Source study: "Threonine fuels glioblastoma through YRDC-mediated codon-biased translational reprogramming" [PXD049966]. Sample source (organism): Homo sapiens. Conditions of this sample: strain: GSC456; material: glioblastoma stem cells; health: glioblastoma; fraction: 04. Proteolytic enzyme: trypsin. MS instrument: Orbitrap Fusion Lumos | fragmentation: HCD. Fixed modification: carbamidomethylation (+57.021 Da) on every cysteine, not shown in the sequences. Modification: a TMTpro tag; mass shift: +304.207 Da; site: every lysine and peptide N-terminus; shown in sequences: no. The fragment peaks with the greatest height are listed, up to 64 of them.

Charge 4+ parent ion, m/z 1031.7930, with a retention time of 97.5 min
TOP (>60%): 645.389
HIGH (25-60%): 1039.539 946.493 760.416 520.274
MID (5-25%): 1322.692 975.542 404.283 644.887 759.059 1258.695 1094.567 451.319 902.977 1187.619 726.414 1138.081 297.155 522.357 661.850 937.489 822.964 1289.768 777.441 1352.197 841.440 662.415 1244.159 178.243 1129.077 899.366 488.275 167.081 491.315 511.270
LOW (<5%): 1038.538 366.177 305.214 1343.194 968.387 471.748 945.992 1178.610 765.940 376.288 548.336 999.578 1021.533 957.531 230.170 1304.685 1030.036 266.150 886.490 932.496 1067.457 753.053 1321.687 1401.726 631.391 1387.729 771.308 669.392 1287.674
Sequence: VSGPDPKPGSNCSPAQSVLSEVPSVPTN[Deamidated]GM[Oxidation]AK, 0.99
Bond coverage: 24 of 31
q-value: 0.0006
Protein match: Ubiquitin-like modifier-activating enzyme 1 (UBA1, P22314)
Observed mass: 4123.143 Da
Stretches of unproven order: P6-K7, P8-S10, P14-Q16, P23-V25
Assigned peaks:
* 645.389 = b4
* 1039.539 = y7
* 946.493 = b13^2+
* 760.416 = b5
* 520.274 = y7^2+
* 1322.692 = y10
* 975.542 = y7-CH4SO
* 404.283 = b1
* 1258.695 = y10-CH4SO
* 1094.567 = b16^2+
* 451.319 = y1
* 902.977 = b12^2+
* 1187.619 = b18^2+
* 726.414 = y4
* 1138.081 = b17^2+
* 297.155 = int(PAQ)
* 522.357 = y2
* 661.850 = y10^2+
* 937.489 = b13-H2O^2+
* 822.964 = b11^2+
* 1289.768 = b7
* 777.441 = y5-CH4SO
* 1352.197 = b21^2+
* 841.440 = y5
* 662.415 = y4-CH4SO
* 1244.159 = b19^2+
* 1129.077 = b17-H2O^2+
* 488.275 = y7-CH4SO^2+
* 491.315 = b2
* 511.270 = y7-H2O^2+
* 305.214 = whole tag
* 1343.194 = b21-H2O^2+
* 471.748 = y6^2+
* 1178.610 = b18-H2O^2+
* 765.940 = b10^2+
* 376.288 = a1
* 548.336 = b3
* 1021.533 = y7-H2O
* 1304.685 = y10-H2O
* 1401.726 = b22^2+
* 669.392 = y3
* 1287.674 = b20^2+